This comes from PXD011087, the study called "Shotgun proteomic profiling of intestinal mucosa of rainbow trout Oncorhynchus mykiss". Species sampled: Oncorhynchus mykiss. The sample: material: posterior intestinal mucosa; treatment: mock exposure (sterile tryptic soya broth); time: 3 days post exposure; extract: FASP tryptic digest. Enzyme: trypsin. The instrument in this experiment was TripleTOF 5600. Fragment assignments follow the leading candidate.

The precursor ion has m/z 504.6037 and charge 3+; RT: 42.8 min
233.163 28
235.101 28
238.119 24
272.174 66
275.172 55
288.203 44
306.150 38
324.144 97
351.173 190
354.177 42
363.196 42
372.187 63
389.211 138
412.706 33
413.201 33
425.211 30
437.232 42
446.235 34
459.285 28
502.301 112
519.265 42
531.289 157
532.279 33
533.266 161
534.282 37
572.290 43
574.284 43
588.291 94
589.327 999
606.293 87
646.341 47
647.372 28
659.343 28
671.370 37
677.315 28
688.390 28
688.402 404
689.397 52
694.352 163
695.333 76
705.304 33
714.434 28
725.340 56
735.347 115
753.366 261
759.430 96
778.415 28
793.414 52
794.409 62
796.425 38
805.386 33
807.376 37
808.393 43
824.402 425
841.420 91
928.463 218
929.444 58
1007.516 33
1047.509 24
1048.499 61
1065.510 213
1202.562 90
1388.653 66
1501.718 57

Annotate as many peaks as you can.
| m/z | ion |
|---|---|
| 275.172 | y3 +GAK |
| 389.211 | y4 +N |
| 502.301 | y5 +L |
| 589.327 | y6 +S |
| 688.402 | y7 +V |
| 759.430 | y8 +A |
| 351.173 | b3 +VNH |
| 519.265 | b5 +PA |
| 606.293 | b6 +S |
| 753.366 | b7 +F |
| 824.402 | b8 +A |
| 412.706 | b8++ |
| 372.187 | y4-NH3 |
| 671.370 | y7-NH3 |
| 588.291 | b6-H2O |
| 735.347 | b7-H2O |
| 807.376 | b8-NH3 |

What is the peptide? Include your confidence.
VNHPASFAVSLNGAK
Confidence: 99%